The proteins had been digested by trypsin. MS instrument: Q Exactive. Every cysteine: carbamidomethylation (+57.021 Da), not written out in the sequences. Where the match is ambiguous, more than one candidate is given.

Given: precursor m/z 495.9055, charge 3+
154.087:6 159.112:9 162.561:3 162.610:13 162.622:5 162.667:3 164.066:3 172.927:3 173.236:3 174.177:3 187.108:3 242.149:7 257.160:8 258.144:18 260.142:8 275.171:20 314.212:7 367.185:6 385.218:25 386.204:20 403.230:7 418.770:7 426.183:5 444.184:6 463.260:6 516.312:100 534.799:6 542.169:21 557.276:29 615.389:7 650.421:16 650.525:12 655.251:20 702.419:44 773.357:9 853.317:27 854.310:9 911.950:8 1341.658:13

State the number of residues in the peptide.
Number of residues: 12.

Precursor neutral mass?
1484.695 Da, from (m/z − 1.00728) × 3.

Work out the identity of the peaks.
516.312 y_4, 702.419 y_6, 557.276 b_5-H3PO4, 853.317 b_7-H2O, 385.218 y_3-H2O, 542.169 b_4, 655.251 b_5, 275.171 y_2, 386.204 y_3-NH3, 258.144 y_2-NH3, 159.112 int. SV-CO, 773.357 b_7-H3PO4, 854.310 b_7-NH3, 257.160 y_2-H2O, 260.142 b_2, 403.230 y_3, 242.149 int. LQ, 615.389 y_5, 444.184 b_4-H3PO4, 187.108 int. SV

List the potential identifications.
#1 KMS(+79.97)DLESVLQQK | 99%

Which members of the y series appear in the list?
y2, y3, y4, y5 and y6.

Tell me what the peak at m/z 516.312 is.
m/z: 516.312 | Ion: y_4 | Description: the last 4 residues (LQQK), charge 1+

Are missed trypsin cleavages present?
The number of missed sites is 1: after K1.

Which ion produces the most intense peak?
For m/z 516.312, the assignment is y_4: the last 4 residues (LQQK), charge 1+.